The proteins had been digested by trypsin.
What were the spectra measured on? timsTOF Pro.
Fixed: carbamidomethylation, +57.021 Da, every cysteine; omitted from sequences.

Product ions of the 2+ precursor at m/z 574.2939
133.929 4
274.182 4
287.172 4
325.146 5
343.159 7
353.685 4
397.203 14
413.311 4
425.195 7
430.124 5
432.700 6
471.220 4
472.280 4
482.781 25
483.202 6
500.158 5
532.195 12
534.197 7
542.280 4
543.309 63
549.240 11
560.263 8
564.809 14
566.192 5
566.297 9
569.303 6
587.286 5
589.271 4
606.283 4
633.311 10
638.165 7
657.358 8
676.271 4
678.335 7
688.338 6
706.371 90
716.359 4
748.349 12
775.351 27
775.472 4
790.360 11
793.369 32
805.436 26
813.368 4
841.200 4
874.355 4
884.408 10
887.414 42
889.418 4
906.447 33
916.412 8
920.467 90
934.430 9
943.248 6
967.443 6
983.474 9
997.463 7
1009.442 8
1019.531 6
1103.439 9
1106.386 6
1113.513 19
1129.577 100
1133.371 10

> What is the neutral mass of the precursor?
A neutral mass of 1146.573 Da follows from (m/z − 1.00728) × 2.

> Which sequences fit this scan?
QVDVYPEAVK
Reliability: 99%

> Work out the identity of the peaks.
325.146: b3-H2O; 343.159: b3; 353.685: y6++; 397.203: internal-PEAV; 425.195: b4-NH3; 543.309: y5; 706.371: y6; 805.436: y7; 813.368: b7-H2O; 884.408: b8-H2O; 920.467: y8; 983.474: b9-H2O; 1019.531: y9

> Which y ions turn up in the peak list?
y5, y6, y7, y8 and y9.